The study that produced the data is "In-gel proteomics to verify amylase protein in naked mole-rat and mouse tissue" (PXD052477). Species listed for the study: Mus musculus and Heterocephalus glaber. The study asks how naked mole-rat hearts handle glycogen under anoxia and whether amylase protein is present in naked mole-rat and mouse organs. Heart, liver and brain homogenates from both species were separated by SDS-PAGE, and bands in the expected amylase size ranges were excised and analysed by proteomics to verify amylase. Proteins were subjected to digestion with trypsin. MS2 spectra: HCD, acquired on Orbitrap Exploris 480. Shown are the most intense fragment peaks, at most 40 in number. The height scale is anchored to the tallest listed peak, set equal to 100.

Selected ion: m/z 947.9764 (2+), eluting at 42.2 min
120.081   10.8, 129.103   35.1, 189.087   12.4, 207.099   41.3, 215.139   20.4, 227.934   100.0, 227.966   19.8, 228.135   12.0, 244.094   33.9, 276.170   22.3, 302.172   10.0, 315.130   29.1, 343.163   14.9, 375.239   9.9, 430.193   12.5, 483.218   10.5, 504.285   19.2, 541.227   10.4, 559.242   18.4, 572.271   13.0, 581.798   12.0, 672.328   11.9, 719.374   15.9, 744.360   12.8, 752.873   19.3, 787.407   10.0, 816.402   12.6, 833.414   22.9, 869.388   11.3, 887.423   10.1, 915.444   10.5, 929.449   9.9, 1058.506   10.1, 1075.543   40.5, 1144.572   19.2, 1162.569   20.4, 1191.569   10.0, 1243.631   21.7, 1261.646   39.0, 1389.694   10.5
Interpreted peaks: 207.099 (y2), 276.170 (b2), 375.239 (b3), 504.285 (b4), 719.374 (b6), 833.414 (b7), 1075.543 (b9), 1162.569 (b10), 581.798 (b10++), 1261.646 (b11), 1389.694 (b12), 752.873 (b13++), 189.087 (y2-H2O), 302.172 (y3-H2O), 816.402 (b7-NH3), 1058.506 (b9-NH3), 1144.572 (b10-H2O), 1243.631 (b11-H2O), 744.360 (b13-NH3++), 215.139 (int(LT)), 228.135 (int(NI)), 244.094 (int(QD)), 315.130 (int(QDA)), 343.163 (int(VQD)), 430.193 (int(SVQD)), 120.081 (imm F)
Peptide matches: {"FKVESQNIESVQDALTS": "high, 99%"}
Modified residues: none | Chemical formula: C81H131N21O31 | Theoretical neutral mass: 1893.9320 Da | Precursor error: +3.3 ppm | Bond coverage: 11 of 16 | Protein: Oxaloacetate tautomerase FAHD1, mitochondrial (Fahd1, G5BY62) | Residues the ladder does not order: F1-K2, S5-Q6, I8-E9, A14-L15, T16-S17